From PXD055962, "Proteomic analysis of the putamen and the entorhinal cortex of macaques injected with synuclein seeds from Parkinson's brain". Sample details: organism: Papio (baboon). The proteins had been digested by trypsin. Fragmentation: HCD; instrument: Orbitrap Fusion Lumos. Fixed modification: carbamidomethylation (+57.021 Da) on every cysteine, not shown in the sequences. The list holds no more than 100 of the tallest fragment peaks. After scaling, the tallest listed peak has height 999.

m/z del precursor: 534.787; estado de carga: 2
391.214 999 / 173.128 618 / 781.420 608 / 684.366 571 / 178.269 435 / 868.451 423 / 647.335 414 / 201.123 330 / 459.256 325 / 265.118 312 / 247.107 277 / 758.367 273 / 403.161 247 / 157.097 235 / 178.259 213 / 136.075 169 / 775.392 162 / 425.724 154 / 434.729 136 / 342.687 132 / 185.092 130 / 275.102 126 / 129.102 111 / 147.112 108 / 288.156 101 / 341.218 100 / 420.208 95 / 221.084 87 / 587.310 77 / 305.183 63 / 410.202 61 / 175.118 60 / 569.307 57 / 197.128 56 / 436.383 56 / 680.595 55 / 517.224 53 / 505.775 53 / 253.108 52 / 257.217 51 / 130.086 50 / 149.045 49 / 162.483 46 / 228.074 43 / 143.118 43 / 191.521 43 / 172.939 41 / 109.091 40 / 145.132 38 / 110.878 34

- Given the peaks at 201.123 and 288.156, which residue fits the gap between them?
  Here the gap is 87.033, a match for serine (S) with its residue mass of 87.032.

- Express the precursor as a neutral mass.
  By the relation M = (m/z − 1.00728) × 2, M is 1067.559 Da.

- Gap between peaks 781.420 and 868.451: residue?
  With a residue mass of 87.032, serine (S) matches the gap of 87.031.

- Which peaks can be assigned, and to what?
  147.112: y1 +K; 459.256: y4 +PQS; 587.310: y5 +Q; 684.366: y6 +P; 342.687: y6++; 781.420: y7 +P; 391.214: y7++; 868.451: y8 +S; 434.729: y8++; 201.123: b2 +SL; 288.156: b3 +S; 129.102: y1-H2O; 130.086: y1-NH3; 569.307: y5-H2O; 425.724: y8-H2O++; 173.128: a2; 157.097: internal SP-CO; 185.092: internal SP; 410.202: internal SPPQ

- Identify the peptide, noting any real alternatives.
  SLSPPQPQSK - near certain
Looks chimeric with: EYQLNDSAK, 2+, precursor 534.25. Ions: 305.183: y3; 420.208: y4; 647.335: y6; 775.392: y7